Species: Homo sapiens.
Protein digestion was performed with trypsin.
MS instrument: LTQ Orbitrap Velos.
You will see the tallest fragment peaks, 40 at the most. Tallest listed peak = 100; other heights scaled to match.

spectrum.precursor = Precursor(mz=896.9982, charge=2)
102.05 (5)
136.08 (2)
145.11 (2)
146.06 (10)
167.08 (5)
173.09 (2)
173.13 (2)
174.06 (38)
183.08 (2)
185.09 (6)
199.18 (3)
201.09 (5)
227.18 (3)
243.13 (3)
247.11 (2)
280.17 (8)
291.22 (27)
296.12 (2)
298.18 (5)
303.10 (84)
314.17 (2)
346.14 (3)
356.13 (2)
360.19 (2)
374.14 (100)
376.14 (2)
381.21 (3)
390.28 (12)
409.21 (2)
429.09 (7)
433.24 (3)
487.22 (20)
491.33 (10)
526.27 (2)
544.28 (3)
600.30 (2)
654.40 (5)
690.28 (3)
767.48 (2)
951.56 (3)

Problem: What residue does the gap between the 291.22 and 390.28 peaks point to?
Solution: Peak-to-peak difference 99.06; matches valine (V), residue mass 99.07.

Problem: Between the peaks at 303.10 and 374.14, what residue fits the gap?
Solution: That is a gap of 71.04, so it matches alanine (A) (residue mass 71.04).

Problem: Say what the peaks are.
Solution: 291.22 (y1), 390.28 (y2), 491.33 (y3), 654.40 (y4), 767.48 (y5), 951.56 (y7), 174.06 (b1), 303.10 (b2), 374.14 (b3), 487.22 (b4), 600.30 (b5), 356.13 (b3-H2O), 146.06 (a1), 346.14 (a3), 167.08 (internal PS-H2O), 173.09 (internal EA-CO), 183.08 (internal EA-H2O), 185.09 (internal PS), 199.18 (internal LI-CO), 201.09 (internal EA), 227.18 (internal LI), 243.13 (internal LE), 280.17 (internal PSL-H2O), 298.18 (internal PSL), 314.17 (internal EAL), 102.05 (immonium E), 136.08 (immonium Y)

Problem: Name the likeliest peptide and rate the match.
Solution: [Acetyl]-MEALILEPSLYTVK[iTRAQ4plex]
Certainty: 99%